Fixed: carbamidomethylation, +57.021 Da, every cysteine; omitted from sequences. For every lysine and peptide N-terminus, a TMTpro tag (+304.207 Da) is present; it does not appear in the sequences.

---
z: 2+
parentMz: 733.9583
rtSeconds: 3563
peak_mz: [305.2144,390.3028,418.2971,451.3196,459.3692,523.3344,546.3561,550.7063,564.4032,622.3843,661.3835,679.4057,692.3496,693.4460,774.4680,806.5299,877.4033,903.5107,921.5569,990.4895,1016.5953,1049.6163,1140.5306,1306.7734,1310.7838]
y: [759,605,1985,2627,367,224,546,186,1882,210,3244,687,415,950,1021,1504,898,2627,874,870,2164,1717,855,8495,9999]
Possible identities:
1. LQDLELK (95%)
Molecular formula: C54[13C]14H117N11[15N]4O19 | Theoretical neutral mass: 1465.9001 Da | Intensity explained: 49% | Cleavages seen: 6 of 6 | Precursor neutral mass: 1465.902 Da | Order not shown by the fragments: none
Assigned peaks:
305.2144	intact tag
390.3028	a1
418.2971	b1
451.3196	y1
546.3561	b2
564.4032	y2
661.3835	b3
693.4460	y3
774.4680	b4
806.5299	y4
903.5107	b5
921.5569	y5
1016.5953	b6
1049.6163	y6

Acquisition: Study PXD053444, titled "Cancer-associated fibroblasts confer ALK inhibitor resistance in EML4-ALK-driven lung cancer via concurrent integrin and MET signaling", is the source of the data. The specimen is from Homo sapiens. The study asks how cancer-associated fibroblasts make EML4-ALK-driven non-small cell lung cancer cells resistant to ALK kinase inhibitors. Cell-type-specific labelling with amino acid precursors (CTAP) was combined with TMTpro 16-plex expression proteomics to compare cancer cells in monoculture and in coculture with fibroblasts, treated with vehicle (DMSO) or an ALK inhibitor, with 4 replicates each. All runs here are high-pH fractions of one multiplexed pool. Urea lysis, reduction/alkylation, Lys-C digestion, TMTpro 16-plex labelling, pooling, high-pH reversed-phase fractionation into 24 concatenated fractions; nanoLC C18 120-min gradient, Q Exactive HF-X, top-20 DDA.